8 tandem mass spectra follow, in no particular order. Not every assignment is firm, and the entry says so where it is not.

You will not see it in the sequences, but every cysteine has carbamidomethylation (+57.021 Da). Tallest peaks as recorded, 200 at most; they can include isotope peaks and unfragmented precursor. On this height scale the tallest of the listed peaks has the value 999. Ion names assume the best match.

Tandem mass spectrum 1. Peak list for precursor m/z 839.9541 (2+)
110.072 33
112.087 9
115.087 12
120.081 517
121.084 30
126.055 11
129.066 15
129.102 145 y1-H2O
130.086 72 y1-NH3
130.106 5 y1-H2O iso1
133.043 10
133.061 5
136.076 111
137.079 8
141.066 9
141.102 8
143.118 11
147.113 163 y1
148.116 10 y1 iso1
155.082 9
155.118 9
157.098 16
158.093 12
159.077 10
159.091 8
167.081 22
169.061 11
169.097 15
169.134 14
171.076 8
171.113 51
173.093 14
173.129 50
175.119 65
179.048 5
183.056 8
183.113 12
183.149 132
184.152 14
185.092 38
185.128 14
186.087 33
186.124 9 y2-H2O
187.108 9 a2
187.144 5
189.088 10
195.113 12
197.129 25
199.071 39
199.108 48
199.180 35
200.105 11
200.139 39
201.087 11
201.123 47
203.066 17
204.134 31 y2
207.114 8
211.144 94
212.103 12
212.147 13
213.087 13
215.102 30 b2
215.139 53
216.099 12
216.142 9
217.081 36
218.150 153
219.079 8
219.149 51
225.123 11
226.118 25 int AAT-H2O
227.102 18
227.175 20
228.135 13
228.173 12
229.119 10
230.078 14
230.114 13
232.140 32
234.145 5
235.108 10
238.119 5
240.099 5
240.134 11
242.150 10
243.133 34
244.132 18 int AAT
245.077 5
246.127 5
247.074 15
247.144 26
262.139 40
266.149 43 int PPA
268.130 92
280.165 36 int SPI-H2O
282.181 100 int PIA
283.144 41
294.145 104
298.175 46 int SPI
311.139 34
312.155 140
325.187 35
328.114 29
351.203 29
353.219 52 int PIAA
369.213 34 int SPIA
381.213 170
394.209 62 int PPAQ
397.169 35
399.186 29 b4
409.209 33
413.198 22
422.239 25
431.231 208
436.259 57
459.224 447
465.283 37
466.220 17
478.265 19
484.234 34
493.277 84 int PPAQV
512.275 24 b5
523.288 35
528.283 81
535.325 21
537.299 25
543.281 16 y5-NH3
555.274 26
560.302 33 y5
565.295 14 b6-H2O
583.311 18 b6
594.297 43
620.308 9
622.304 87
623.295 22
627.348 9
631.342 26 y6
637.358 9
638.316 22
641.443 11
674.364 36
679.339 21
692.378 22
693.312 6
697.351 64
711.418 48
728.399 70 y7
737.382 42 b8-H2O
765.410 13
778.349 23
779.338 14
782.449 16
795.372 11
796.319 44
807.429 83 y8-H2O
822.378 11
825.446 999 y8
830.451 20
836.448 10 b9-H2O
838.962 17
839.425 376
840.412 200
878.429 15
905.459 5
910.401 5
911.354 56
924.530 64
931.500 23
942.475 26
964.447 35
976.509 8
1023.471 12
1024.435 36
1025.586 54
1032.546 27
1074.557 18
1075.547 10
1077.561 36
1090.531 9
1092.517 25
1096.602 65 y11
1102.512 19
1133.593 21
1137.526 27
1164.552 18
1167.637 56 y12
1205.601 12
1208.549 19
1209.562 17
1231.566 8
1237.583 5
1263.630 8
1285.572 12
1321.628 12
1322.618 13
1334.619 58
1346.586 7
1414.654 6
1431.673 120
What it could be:
* VDSPIAATVPPAQVEGK [98%]
Elemental formula: C74H123N19O25
Calculated mass: 1677.8938 Da
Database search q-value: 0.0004

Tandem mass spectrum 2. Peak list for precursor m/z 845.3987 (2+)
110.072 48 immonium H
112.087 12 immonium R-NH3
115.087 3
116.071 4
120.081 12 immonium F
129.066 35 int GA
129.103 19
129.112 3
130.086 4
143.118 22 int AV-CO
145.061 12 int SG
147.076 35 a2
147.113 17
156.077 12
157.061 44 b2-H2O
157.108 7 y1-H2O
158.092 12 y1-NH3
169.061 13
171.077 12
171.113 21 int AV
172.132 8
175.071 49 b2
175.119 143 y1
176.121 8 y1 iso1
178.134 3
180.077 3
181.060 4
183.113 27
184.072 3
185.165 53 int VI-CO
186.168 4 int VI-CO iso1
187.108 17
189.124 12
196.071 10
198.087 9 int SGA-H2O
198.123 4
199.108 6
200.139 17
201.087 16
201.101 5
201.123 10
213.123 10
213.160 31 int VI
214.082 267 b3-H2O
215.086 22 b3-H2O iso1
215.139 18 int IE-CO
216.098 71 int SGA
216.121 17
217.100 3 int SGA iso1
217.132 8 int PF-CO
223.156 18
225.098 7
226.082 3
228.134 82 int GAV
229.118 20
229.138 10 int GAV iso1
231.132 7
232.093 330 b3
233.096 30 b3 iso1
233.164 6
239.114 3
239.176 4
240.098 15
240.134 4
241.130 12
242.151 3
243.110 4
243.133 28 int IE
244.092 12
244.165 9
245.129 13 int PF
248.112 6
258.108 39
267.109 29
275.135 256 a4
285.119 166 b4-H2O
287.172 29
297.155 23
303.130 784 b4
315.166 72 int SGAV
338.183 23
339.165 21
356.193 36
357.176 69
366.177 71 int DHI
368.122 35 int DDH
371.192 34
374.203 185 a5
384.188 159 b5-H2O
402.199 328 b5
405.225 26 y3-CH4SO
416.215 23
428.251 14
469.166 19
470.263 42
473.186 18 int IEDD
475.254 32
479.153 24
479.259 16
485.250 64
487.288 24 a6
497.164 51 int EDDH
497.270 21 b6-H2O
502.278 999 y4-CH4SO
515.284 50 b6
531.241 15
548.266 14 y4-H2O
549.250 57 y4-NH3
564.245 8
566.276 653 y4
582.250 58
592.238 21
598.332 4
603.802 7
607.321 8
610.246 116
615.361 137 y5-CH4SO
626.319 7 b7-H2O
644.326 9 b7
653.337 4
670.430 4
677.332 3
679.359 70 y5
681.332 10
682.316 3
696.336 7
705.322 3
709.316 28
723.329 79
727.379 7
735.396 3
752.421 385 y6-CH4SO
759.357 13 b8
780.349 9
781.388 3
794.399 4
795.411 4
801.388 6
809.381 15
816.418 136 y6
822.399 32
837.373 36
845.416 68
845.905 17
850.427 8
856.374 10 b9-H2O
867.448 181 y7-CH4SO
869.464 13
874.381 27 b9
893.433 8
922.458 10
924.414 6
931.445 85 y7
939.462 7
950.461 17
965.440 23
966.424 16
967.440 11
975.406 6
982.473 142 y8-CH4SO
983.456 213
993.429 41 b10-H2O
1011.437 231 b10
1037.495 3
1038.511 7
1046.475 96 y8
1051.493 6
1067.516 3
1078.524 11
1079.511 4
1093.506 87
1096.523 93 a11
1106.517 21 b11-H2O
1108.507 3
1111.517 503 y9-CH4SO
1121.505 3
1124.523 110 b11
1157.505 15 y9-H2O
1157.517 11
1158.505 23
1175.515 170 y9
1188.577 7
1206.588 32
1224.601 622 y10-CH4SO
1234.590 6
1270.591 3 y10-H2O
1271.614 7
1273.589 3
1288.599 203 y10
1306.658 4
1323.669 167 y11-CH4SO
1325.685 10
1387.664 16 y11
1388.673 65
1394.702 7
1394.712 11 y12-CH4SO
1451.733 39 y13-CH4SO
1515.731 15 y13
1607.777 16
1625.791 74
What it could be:
* SSGAVIEDDHIPFM[Oxidation]R [99%]
Elemental formula: C72H112N20O25S
Calculated mass: 1688.7828 Da
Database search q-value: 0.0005

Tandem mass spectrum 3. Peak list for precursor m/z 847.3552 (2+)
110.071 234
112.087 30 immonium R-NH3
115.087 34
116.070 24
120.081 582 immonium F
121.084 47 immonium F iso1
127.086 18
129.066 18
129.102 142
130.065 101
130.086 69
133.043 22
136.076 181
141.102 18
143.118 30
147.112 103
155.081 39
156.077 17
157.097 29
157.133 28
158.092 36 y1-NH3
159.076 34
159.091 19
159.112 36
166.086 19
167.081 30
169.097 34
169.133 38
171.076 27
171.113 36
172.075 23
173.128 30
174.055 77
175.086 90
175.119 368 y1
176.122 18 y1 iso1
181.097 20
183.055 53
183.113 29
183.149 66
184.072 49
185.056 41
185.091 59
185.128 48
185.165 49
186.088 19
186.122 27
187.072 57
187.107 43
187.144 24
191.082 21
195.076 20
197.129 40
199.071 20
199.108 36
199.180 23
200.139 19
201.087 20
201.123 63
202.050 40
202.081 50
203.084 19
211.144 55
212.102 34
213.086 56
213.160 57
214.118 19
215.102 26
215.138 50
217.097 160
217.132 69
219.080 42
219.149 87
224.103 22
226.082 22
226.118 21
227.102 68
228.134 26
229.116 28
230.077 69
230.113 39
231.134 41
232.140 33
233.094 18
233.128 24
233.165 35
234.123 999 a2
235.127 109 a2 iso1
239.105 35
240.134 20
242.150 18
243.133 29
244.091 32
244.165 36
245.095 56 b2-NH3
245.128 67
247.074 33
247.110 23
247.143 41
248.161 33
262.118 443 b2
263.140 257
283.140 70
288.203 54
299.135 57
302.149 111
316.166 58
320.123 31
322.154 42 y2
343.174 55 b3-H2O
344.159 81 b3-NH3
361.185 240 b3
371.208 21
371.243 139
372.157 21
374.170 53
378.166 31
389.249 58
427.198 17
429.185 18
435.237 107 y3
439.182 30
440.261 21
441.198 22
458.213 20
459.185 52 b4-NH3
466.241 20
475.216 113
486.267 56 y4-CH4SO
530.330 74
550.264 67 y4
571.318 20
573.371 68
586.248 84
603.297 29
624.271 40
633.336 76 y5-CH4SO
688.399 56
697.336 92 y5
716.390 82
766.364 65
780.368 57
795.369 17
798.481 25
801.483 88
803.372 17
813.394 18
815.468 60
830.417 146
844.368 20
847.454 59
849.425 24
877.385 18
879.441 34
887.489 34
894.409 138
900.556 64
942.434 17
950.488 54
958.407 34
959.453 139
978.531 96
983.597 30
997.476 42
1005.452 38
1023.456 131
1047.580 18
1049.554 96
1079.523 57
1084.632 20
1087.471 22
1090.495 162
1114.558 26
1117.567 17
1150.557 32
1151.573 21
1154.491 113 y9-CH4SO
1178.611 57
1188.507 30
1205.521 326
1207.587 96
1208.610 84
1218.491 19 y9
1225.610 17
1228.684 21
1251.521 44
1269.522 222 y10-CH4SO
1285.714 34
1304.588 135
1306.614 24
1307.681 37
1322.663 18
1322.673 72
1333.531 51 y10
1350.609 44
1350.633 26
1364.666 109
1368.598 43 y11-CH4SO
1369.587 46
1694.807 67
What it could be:
* NFVDM[Oxidation]ENMFDLM[Oxidation]R [60%]
* NFVDMENM[Oxidation]FDLM[Oxidation]R [35%]

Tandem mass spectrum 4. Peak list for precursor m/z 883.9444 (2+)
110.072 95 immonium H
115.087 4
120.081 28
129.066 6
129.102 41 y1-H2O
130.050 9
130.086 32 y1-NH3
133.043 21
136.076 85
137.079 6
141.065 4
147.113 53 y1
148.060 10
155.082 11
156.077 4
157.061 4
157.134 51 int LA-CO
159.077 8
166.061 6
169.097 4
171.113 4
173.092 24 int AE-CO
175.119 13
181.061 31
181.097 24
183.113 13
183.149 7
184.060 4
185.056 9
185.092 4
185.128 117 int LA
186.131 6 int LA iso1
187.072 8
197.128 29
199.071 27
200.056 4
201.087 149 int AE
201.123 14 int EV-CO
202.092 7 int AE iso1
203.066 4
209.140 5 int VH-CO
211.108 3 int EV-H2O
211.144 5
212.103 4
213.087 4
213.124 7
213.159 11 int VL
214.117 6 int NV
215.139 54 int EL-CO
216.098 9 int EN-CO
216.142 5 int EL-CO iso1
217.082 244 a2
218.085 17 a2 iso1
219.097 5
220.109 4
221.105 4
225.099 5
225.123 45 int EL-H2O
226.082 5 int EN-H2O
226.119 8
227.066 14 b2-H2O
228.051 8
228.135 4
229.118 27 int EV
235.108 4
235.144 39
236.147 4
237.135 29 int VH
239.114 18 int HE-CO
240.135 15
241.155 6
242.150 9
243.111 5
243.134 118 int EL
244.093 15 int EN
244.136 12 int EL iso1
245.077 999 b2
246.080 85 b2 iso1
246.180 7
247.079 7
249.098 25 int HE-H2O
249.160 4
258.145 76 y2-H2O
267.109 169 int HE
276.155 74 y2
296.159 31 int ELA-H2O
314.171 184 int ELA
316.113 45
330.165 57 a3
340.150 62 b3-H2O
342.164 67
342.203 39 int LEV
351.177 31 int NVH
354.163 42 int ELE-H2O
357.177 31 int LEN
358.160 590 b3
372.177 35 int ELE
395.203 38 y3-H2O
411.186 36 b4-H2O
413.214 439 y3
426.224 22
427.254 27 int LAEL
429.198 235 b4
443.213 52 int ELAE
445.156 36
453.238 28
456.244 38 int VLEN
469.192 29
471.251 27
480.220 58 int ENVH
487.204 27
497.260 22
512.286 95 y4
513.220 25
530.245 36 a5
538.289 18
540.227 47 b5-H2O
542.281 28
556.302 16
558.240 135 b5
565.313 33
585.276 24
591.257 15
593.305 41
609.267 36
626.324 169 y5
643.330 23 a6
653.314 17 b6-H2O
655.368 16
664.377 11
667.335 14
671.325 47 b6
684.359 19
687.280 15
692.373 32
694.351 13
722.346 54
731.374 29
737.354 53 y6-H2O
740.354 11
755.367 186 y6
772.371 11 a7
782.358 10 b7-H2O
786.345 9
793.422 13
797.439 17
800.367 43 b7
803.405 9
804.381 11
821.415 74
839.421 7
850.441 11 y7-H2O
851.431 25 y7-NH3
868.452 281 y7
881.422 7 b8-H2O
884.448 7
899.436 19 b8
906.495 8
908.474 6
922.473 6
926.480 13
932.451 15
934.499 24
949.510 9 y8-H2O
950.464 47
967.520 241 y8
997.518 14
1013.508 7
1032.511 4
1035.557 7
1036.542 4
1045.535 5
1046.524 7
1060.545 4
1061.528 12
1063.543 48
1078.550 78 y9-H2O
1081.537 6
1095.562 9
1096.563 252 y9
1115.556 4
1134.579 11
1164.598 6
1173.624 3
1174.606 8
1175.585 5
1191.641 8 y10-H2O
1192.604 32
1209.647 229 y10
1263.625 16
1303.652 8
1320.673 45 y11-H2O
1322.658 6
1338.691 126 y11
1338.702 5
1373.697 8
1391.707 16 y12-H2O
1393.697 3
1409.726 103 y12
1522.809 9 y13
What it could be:
* DELAELEVLENVHEK [99%]
Elemental formula: C76H123N19O29
Calculated mass: 1765.8734 Da
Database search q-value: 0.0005

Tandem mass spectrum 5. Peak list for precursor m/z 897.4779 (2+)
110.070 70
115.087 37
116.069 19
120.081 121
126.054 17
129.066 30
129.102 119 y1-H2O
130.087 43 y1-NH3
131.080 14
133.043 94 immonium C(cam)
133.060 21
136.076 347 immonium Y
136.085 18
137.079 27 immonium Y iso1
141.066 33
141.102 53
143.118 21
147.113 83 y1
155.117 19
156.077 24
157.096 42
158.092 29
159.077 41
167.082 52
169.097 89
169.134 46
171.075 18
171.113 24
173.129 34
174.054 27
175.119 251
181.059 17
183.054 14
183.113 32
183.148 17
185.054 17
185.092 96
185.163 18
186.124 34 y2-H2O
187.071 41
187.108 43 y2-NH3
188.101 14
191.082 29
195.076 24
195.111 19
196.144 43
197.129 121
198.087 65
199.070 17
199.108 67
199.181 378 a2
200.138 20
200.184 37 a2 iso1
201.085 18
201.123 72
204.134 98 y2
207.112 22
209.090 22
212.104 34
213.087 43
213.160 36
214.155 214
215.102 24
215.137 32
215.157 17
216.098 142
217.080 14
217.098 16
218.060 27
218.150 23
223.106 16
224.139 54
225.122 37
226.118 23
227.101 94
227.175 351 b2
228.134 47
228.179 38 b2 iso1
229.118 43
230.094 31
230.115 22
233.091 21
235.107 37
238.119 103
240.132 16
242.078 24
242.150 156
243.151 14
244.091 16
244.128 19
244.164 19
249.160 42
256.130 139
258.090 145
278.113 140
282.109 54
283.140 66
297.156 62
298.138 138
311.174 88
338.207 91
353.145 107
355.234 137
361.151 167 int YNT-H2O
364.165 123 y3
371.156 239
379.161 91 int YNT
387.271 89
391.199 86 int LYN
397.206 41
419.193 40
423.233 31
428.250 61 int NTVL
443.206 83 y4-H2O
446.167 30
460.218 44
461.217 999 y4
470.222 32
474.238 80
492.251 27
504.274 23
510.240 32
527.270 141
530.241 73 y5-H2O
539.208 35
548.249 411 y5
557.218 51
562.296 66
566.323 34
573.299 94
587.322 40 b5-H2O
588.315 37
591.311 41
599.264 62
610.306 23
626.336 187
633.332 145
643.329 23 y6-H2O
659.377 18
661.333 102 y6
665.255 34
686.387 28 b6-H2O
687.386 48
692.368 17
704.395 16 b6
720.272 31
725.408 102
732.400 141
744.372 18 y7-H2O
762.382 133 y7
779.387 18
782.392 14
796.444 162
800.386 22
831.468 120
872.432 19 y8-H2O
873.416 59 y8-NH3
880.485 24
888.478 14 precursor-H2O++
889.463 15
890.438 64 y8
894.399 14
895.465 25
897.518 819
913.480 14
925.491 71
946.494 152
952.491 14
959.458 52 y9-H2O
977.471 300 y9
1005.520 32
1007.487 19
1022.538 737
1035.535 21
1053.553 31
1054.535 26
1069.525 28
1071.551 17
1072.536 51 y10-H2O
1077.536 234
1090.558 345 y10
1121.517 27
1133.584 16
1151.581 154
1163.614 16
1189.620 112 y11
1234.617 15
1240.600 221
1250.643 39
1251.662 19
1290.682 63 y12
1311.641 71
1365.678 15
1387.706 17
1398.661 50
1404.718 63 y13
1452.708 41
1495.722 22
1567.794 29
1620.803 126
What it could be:
* ILYNTVLSQTLSPCGK [99%]
Elemental formula: C79H132N20O25S
Calculated mass: 1792.9393 Da
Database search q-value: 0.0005

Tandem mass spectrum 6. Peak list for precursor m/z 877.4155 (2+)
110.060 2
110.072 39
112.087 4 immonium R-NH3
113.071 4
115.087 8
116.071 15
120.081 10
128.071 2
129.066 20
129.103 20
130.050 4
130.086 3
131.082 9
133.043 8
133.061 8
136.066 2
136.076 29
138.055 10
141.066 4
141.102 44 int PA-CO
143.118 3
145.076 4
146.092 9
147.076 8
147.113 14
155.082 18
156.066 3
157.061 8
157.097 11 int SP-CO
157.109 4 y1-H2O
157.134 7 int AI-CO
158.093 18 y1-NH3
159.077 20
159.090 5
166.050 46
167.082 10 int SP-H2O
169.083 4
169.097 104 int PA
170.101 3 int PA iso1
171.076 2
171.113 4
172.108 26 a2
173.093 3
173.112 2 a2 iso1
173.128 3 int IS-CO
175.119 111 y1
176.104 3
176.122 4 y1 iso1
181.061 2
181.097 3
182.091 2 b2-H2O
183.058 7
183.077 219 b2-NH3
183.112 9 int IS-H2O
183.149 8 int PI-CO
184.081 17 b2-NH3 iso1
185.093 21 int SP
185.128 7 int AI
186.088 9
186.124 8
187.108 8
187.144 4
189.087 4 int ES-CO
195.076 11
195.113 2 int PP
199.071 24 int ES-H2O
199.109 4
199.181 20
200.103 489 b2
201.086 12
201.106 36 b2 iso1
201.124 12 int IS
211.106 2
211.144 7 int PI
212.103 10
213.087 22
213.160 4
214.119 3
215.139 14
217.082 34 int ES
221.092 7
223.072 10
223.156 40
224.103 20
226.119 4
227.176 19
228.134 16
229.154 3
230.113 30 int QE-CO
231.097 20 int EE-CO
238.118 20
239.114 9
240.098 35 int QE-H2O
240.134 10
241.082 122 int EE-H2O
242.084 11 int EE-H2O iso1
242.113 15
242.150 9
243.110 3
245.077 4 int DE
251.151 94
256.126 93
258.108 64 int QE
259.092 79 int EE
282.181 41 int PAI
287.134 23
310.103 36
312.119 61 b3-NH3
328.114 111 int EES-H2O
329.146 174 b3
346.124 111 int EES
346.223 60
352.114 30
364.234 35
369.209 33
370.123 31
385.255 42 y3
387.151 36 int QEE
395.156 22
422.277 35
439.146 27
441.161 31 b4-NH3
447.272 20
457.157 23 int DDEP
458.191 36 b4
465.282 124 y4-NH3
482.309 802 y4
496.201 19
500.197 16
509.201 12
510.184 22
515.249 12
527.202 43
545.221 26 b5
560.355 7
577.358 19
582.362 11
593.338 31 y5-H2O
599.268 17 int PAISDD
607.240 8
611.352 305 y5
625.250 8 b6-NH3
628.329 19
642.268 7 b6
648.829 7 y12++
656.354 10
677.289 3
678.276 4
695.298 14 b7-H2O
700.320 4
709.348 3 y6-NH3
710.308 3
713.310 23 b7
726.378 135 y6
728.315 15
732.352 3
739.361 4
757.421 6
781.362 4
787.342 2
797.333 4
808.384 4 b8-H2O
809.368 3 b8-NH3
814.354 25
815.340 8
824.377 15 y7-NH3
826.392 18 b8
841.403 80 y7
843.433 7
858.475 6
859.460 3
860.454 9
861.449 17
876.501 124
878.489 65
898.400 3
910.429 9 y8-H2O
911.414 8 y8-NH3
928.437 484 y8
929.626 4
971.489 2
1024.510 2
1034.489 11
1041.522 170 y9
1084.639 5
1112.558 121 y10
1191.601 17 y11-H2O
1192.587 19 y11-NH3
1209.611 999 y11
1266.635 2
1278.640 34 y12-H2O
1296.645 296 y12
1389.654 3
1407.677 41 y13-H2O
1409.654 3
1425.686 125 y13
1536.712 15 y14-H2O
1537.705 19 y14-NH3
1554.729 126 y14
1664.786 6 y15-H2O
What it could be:
* AQEESPAISDDEPPIR [99%]
Elemental formula: C73H116N20O30
Calculated mass: 1752.8166 Da
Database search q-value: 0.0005

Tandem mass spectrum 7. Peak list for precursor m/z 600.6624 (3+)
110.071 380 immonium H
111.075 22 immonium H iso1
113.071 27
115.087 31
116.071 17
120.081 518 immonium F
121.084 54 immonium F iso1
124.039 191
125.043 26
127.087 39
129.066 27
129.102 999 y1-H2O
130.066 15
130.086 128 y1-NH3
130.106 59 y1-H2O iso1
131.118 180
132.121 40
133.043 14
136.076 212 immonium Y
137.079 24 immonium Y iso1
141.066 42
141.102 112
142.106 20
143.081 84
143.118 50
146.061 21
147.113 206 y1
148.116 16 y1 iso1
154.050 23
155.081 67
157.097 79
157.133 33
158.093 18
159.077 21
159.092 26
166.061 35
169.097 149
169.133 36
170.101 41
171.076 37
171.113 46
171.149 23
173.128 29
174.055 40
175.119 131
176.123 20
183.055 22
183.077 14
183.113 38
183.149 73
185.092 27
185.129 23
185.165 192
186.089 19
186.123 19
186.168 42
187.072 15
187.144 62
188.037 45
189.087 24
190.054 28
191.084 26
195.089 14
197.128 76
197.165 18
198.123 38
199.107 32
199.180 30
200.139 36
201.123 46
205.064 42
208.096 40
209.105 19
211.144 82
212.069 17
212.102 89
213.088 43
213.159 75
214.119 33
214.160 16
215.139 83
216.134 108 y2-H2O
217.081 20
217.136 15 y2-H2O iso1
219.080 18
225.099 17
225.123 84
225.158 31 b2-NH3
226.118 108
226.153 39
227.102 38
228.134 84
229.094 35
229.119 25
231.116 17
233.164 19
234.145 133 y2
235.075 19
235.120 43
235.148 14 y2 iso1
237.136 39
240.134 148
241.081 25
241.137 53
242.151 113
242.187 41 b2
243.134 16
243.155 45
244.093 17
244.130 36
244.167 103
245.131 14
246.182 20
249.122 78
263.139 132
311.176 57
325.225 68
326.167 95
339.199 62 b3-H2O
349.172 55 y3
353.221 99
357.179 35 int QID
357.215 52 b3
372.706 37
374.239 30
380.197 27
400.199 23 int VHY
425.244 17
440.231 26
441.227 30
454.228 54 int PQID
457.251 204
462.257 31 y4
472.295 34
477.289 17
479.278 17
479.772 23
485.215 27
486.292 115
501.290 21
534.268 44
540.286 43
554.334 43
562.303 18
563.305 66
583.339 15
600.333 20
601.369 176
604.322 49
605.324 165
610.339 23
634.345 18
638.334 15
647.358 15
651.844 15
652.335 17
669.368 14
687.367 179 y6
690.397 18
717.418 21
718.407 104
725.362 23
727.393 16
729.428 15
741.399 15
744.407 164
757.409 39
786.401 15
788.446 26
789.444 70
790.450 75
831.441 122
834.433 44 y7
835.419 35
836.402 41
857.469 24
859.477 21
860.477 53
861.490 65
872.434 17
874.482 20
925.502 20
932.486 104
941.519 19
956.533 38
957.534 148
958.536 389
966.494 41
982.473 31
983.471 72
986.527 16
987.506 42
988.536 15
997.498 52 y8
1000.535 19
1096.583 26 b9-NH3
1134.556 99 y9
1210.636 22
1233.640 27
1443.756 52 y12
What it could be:
* IKDPIVHYFPQIDSK [99%]
Elemental formula: C85H130N20O23
Calculated mass: 1798.9618 Da
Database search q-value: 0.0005

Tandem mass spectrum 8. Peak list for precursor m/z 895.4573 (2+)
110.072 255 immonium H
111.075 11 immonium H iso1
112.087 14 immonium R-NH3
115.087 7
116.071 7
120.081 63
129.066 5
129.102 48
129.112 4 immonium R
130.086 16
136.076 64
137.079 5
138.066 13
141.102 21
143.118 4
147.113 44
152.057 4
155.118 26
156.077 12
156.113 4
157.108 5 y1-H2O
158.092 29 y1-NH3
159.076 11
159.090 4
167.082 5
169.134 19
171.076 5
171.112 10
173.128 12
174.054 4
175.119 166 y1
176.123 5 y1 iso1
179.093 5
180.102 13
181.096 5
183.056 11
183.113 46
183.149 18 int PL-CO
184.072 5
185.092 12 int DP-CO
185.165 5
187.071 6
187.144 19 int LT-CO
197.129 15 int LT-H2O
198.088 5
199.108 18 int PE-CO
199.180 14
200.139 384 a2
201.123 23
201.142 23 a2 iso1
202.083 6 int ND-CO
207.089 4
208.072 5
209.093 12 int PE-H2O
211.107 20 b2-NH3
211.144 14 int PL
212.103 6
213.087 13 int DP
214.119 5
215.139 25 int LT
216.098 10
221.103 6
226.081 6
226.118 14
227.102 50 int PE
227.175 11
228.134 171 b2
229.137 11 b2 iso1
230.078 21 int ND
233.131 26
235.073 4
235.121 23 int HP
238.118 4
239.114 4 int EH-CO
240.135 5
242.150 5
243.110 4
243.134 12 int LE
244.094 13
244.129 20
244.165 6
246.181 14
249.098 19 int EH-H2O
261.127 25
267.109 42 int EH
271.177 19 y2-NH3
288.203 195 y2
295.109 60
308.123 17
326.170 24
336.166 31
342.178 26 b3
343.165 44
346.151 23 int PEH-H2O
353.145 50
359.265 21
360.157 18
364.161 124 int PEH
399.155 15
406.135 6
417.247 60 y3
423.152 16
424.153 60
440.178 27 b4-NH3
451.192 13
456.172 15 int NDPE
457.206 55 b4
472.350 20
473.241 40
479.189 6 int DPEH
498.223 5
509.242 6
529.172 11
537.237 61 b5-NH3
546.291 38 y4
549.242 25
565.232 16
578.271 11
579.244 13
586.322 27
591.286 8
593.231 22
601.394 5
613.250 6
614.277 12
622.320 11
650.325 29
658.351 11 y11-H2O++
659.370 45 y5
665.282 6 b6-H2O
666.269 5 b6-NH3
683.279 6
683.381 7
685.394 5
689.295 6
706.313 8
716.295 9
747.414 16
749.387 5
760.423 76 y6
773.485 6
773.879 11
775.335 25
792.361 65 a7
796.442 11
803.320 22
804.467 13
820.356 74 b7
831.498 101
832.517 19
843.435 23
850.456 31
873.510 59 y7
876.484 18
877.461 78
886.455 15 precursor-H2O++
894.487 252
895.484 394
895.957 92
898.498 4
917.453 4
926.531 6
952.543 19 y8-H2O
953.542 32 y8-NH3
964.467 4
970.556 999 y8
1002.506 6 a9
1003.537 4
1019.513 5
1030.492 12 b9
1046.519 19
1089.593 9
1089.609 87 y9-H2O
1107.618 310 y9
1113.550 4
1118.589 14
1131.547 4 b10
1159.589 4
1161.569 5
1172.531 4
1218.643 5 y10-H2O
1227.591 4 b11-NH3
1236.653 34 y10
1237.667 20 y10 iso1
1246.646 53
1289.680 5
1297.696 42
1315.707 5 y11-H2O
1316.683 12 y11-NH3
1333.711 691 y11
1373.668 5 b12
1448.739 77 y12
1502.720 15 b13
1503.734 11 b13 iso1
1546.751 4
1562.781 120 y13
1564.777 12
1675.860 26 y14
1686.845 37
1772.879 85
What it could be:
* NINDPEHPLTLEELR [99%]
Elemental formula: C77H124N22O27
Calculated mass: 1788.9006 Da
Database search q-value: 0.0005

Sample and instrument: Organisms in this study: Spodoptera frugiperda and Trichoplusia ni. Digested with trypsin. The peak lists were processed by MaxQuant, which moves fragments of known charge to their 1+ m/z.